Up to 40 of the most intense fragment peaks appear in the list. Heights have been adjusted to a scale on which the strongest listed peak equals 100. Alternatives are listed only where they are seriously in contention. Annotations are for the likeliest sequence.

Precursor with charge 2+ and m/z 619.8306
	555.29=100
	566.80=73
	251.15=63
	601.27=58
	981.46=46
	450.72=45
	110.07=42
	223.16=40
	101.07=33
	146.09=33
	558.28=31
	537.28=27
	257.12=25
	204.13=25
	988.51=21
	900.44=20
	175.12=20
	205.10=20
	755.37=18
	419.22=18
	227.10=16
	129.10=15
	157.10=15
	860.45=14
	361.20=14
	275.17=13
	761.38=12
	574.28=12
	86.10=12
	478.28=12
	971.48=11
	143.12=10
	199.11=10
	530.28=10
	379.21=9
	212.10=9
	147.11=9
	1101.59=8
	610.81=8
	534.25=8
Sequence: unknown

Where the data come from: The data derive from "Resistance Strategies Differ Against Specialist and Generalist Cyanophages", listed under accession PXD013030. The sample: organism: Synechococcus; treatment: cyanophage infection. The enzyme used for digestion was trypsin. Measured on Q Exactive (HCD).